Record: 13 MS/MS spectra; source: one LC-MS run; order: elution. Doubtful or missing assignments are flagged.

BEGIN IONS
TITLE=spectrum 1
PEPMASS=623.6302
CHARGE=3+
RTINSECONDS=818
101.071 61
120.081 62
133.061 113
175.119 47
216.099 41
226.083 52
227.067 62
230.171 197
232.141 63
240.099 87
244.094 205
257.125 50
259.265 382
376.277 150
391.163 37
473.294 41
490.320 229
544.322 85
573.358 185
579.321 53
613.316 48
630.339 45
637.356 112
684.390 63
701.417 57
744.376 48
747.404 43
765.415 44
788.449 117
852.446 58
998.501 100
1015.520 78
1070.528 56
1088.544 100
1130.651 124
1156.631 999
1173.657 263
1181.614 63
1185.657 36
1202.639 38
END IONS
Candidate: DQFNQQQQSQM(ox)NK(tmt), 99%
Modified residues: oxidation on M11 and a TMT 6/10/11-plex tag on K13 | Theoretical neutral mass: 1867.8686 Da | From protein: Spore coat protein F-like protein YhcQ (yhcQ, P54601) | Location: 2-14
What each peak is: 376.28: y1, 490.32: y2, 637.36: y3, 765.42: y4, 852.45: y5, 244.09: b2, 391.16: b3, 473.29: y2-NH3, 573.36: y3-CH4SO, 701.42: y4-CH4SO, 747.40: y4-H2O, 788.45: y5-CH4SO, 226.08: b2-H2O, 227.07: b2-NH3, 216.10: a2, 101.07: imm(Q), 120.08: imm(F), 230.17: intact tag

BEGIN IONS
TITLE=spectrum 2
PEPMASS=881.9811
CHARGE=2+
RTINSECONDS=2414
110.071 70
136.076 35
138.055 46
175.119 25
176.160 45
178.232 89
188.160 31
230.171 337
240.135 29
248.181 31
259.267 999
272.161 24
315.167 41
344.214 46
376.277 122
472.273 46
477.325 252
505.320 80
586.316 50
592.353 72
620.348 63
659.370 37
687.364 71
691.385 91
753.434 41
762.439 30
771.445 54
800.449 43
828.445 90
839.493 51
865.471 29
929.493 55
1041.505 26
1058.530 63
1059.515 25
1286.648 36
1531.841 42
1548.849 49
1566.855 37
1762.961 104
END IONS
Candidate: (tmt)-NQNTIEEIN(deam)TK(tmt), 99%
Modified residues: a TMT 6/10/11-plex tag on the N-terminus, deamidation on N9 and a TMT 6/10/11-plex tag on K11 | Theoretical neutral mass: 1761.9514 Da | From protein: Lipoate-protein ligase LplJ (lplJ, O07608) | Location: 47-57
What each peak is: 376.28: y1, 477.33: y2, 592.35: y3, 344.21: b1, 472.27: b2, 586.32: b3, 687.36: b4, 800.45: b5, 929.49: b6, 1058.53: b7, 1286.65: b9, 1041.51: b7-NH3, 659.37: a4, 1762.96: prec, 230.17: intact tag

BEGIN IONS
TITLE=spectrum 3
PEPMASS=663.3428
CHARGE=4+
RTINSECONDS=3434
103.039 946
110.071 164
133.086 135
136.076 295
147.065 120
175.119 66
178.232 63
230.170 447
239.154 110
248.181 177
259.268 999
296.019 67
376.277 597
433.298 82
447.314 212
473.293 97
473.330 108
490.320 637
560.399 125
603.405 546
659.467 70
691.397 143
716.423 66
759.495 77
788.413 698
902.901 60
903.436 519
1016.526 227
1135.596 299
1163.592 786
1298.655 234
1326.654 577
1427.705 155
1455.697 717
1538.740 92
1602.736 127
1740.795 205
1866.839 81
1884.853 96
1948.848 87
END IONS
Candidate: (tmt)-TREGN(deam)DLFYEM(ox)SDSGVINK(tmt), 70%; or other, 30%
What each peak is: 376.28: y1, 490.32: y2, 603.41: y3, 759.50: y5, 788.41: b5, 903.44: b6, 1016.53: b7, 1163.59: b8, 1326.65: b9, 1455.70: b10, 1602.74: b11, 902.90: b13++, 1948.85: b15, 473.29: y2-NH3, 1538.74: b11-CH4SO, 1740.80: b13-CH4SO, 1884.85: b15-CH4SO, 1135.60: a8, 1298.66: a9, 1427.71: a10, 136.08: imm(Y), 230.17: intact tag

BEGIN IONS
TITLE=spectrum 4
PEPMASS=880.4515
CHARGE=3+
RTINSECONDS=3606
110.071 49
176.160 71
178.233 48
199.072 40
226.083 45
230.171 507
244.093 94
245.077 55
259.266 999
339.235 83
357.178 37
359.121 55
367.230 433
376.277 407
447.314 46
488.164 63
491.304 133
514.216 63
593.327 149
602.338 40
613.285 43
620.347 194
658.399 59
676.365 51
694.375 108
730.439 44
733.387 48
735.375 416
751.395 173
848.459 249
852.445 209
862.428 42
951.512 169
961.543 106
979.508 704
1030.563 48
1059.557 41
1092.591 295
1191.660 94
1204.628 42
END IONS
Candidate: (tmt)-HPETGEVLVN(deam)ENELIDEDK(tmt), 80%; or (tmt)-HPETGEVLVNENELIDEDK(tmt) isolated at M+1, 10%; or (tmt)-HPETGEVLVNEN(deam)ELIDEDK(tmt), 5%
From protein: DNA-directed RNA polymerase subunit beta' (rpoC, P37871) | Location: 854-872
What each peak is (best match): 376.28: y1, 491.30: y2, 620.35: y3, 735.38: y4, 848.46: y5, 961.54: y6, 1204.63: y8, 367.23: b1, 593.33: b3, 694.38: b4, 751.40: b5, 979.51: b7, 1092.59: b8, 1191.66: b9, 602.34: y3-H2O, 676.37: b4-H2O, 733.39: b5-H2O, 862.43: b6-H2O, 339.24: a1, 951.51: a7, 226.08: int(EN-H2O), 244.09: int(EN), 245.08: int(N(deam)E), 357.18: int(NEL), 359.12: int(N(deam)EN), 488.16: int(N(deam)ENE), 514.22: int(PETGE), 613.29: int(PETGEV), 110.07: imm(H), 230.17: intact tag

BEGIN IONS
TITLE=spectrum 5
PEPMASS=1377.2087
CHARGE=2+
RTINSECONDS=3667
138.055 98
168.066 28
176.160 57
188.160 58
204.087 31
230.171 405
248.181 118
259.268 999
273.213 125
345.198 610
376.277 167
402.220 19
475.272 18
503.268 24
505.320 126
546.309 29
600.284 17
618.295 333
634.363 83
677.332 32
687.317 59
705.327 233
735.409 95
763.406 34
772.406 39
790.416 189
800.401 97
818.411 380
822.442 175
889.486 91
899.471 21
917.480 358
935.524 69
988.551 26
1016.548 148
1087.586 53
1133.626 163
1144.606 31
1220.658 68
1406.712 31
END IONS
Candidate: (tmt)-N(deam)GTDSLVVAGTTGESPTLSTEEK(tmt) isolated at M+1, 90%
Modified residues: a TMT 6/10/11-plex tag on the N-terminus, deamidation on N1 and a TMT 6/10/11-plex tag on K23 | Theoretical neutral mass: 2751.4068 Da | From protein: 4-hydroxy-tetrahydrodipicolinate synthase (dapA, Q04796) | Location: 35-57
What each peak is: 376.28: y1, 505.32: y2, 634.36: y3, 735.41: y4, 822.44: y5, 935.52: y6, 1133.63: y8, 1220.66: y9, 1406.71: y11, 345.20: b1, 402.22: b2, 503.27: b3, 618.30: b4, 705.33: b5, 818.41: b6, 917.48: b7, 1016.55: b8, 1087.59: b9, 1144.61: b10, 600.28: b4-H2O, 687.32: b5-H2O, 800.40: b6-H2O, 899.47: b7-H2O, 475.27: a3, 677.33: a5, 790.42: a6, 889.49: a7, 988.55: a8, 230.17: intact tag

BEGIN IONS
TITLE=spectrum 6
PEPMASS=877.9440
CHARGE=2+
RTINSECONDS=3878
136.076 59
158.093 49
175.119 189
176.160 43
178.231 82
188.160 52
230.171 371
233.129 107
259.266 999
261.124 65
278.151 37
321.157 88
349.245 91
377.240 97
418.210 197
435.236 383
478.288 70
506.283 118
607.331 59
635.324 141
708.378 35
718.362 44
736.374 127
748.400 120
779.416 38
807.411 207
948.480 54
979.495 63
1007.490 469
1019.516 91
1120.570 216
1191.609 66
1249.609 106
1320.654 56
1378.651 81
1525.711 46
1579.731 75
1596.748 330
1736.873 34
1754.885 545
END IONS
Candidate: (tmt)-FEETAAEIAEPYR, 99%
Modified residues: a TMT 6/10/11-plex tag on the N-terminus | Theoretical neutral mass: 1753.8726 Da | From protein: Uncharacterized protein YqfX (yqfX, P54481) | Location: 34-46
What each peak is: 175.12: y1, 435.24: y3, 748.40: y6, 948.48: y8, 1019.52: y9, 1249.61: y11, 1378.65: y12, 377.24: b1, 506.28: b2, 635.32: b3, 736.37: b4, 807.41: b5, 1007.49: b7, 1120.57: b8, 1191.61: b9, 1320.65: b10, 158.09: y1-NH3, 321.16: y2-NH3, 418.21: y3-NH3, 718.36: b4-H2O, 349.25: a1, 478.29: a2, 607.33: a3, 708.38: a4, 779.42: a5, 979.50: a7, 1754.89: prec, 233.13: int(PY-CO), 261.12: int(PY), 136.08: imm(Y), 230.17: intact tag

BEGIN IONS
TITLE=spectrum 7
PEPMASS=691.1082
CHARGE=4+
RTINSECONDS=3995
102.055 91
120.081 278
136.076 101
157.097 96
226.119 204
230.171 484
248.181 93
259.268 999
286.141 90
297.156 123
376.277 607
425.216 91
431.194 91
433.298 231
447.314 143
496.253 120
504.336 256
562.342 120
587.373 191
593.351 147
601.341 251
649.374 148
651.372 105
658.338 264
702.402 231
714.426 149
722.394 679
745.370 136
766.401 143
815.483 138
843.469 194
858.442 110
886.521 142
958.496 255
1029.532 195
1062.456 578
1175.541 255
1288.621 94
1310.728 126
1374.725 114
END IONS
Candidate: (tmt)-ANQN(deam)SSN(deam)DLLVPGAAQAIDQM(ox)K(tmt), 45%; or (tmt)-AN(deam)QNSSN(deam)DLLVPGAAQAIDQM(ox)K(tmt), 35%; or (tmt)-ANQ(deam)NSSN(deam)DLLVPGAAQAIDQM(ox)K(tmt), 10%
Same sequence; the site is what is uncertain.
From protein: Small, acid-soluble spore protein B (sspB, P04832) | Location: 2-23
What each peak is (best match): 376.28: y1, 651.37: y3, 766.40: y4, 1374.73: y11, 658.34: b4, 745.37: b5, 1062.46: b8, 1175.54: b9, 1288.62: b10, 587.37: y3-CH4SO, 702.40: y4-CH4SO, 815.48: y5-CH4SO, 886.52: y6-CH4SO, 1310.73: y11-CH4SO, 226.12: int(PGA), 297.16: int(PGAA), 425.22: int(PGAAQ), 496.25: int(PGAAQA), 230.17: intact tag

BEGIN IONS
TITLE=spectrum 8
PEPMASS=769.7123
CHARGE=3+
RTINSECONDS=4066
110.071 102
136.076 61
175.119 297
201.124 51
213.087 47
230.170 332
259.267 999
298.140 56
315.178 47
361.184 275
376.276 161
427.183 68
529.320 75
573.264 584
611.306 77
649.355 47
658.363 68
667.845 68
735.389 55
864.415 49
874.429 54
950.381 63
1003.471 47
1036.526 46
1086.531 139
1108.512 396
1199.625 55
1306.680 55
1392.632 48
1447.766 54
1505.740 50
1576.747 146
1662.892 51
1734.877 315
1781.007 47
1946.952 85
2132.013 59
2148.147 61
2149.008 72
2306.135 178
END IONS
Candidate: none found

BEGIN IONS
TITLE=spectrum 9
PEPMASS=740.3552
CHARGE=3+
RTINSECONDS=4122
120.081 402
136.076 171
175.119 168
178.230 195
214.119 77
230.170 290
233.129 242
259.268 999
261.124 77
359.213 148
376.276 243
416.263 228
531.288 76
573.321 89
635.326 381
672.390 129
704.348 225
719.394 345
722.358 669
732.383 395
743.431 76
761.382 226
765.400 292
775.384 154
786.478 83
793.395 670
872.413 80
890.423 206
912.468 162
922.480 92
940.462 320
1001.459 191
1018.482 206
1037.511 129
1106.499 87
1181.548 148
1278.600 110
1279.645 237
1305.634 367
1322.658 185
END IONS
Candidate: (tmt)-EFESAFPYQETEDQLR isolated at M+1, 99%
Modified residues: a TMT 6/10/11-plex tag on the N-terminus | Theoretical neutral mass: 2217.0429 Da | From protein: Transcription-repair-coupling factor (mfd, P37474) | Location: 615-630
What each peak is: 175.12: y1, 416.26: y3, 531.29: y4, 761.38: y6, 890.42: y7, 1018.48: y8, 1181.55: y9, 1278.60: y10, 359.21: b1, 635.33: b3, 722.36: b4, 793.40: b5, 940.46: b6, 1037.51: b7, 872.41: y7-H2O, 1001.46: y8-NH3, 704.35: b4-H2O, 775.38: b5-H2O, 765.40: a5, 912.47: a6, 233.13: int(PY-CO), 261.12: int(PY), 120.08: imm(F), 136.08: imm(Y), 230.17: intact tag

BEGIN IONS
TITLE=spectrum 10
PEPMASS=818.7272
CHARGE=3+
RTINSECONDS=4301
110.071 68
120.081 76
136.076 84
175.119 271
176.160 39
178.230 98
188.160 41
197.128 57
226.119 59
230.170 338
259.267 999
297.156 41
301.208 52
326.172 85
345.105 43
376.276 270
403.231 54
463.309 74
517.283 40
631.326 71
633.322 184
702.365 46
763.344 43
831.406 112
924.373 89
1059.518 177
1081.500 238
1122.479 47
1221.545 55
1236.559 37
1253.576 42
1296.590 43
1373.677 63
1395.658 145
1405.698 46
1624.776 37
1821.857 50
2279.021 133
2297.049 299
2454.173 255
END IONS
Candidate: (tmt)-ASENAEIDVPQAMVDTELDR with a sodium ion in place of a proton (+21.982 Da); the site is not settled, 90%
From protein: Trigger factor (tig, P80698) | Location: 296-315
What each peak is: 175.12: y1, 403.23: y3, 633.32: y5, 1373.68: y12, 301.21: b1, 517.28: b3, 631.33: b4, 702.37: b5, 831.41: b6, 1081.50: b8, 1821.86: b15, 2454.17: prec, 297.16: int(PQA), 230.17: intact tag

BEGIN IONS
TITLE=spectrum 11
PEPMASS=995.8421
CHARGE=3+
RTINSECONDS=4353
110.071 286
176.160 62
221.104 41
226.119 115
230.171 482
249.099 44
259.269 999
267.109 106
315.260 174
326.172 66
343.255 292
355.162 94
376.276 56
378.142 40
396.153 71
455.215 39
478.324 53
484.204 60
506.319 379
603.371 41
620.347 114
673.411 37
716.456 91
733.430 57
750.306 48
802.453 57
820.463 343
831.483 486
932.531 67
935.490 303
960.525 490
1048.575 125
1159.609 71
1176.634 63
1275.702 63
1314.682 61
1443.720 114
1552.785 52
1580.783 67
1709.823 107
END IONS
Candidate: (tmt)-IYPLDEPQEEHEVQLN(deam)SLK(tmt)ED isolated at M+1, 90%
Modified residues: a TMT 6/10/11-plex tag on the N-terminus, deamidation on N16 and a TMT 6/10/11-plex tag on K19 | Theoretical neutral mass: 2983.5068 Da | From protein: Small, acid-soluble spore protein H (sspH, O31552) | Location: 39-59
What each peak is: 620.35: y3, 733.43: y4, 820.46: y5, 935.49: y6, 1048.58: y7, 1176.63: y8, 1275.70: y9, 343.26: b1, 506.32: b2, 603.37: b3, 716.46: b4, 831.48: b5, 960.53: b6, 1314.68: b9, 1443.72: b10, 1580.78: b11, 1709.82: b12, 802.45: y5-H2O, 1159.61: y8-NH3, 315.26: a1, 478.32: a2, 932.53: a6, 1552.79: a11, 226.12: int(PQ), 249.10: int(EH-H2O), 267.11: int(EH), 326.17: int(PLD), 355.16: int(EPQ), 378.14: int(EEH-H2O), 396.15: int(EEH), 455.22: int(PLDE), 484.20: int(EPQE), 673.41: int(N(deam)SLK(tmt)), 750.31: int(PQEEHE), 110.07: imm(H), 230.17: intact tag

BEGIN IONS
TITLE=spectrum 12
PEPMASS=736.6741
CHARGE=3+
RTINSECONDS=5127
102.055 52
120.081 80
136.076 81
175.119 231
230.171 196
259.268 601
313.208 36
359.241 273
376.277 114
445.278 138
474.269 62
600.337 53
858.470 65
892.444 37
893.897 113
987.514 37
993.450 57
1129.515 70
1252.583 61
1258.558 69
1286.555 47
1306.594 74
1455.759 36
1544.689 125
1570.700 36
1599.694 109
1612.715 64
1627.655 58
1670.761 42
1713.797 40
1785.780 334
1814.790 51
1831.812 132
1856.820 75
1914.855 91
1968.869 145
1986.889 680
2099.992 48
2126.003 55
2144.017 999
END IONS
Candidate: (tmt)-M(ox)WTYENEEAAIEDALR plus a sodium ion in place of a proton (+21.982 Da), site not determined, 40%; or other, 60%
What each peak is: 175.12: y1, 359.24: y3, 474.27: y4, 858.47: y8, 987.51: y9, 1544.69: y13, 1831.81: y15, 1814.79: y15-NH3, 600.34: b3-CH4SO, 1286.56: b8-CH4SO, 1670.76: b12-CH4SO, 1785.78: b13-CH4SO, 1856.82: b14-CH4SO, 102.06: imm(E), 136.08: imm(Y), 230.17: intact tag

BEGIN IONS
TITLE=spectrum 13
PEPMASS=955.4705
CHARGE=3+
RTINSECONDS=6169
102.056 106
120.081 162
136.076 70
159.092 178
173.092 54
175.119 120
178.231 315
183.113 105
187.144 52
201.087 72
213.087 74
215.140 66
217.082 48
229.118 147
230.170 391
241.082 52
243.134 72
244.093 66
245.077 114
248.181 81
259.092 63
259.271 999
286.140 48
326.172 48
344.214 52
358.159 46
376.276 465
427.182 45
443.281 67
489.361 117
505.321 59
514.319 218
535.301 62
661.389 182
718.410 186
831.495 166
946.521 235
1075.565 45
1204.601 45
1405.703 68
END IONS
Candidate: (tmt)-NVAFGLDEESNILENENLSVAEEV isolated at M+1, 55%; or (tmt)-NVAFGLDEESNILEN(deam)ENLSVAEEV, 15%; or (tmt)-NVAFGLDEESNILENEN(deam)LSVAEEV, 15%; or other, 15%
Deamidation and a 13C precursor both add about 1 Da.
From protein: DNA topoisomerase 4 subunit B (parE, Q59192) | Location: 632-655
What each peak is (best match): 344.21: b1, 443.28: b2, 514.32: b3, 661.39: b4, 718.41: b5, 831.50: b6, 946.52: b7, 1075.57: b8, 1204.60: b9, 229.12: y2-H2O, 358.16: y3-H2O, 286.14: int(GLD), 102.06: imm(E), 120.08: imm(F), 230.17: intact tag

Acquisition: Sample from Bacillus subtilis PY79. The sample: strain: PY79; material: mature spores; extract: high pH reversed-phase peptide fraction; fraction: 1. Proteins were cut into peptides with trypsin. MS instrument: Orbitrap Fusion.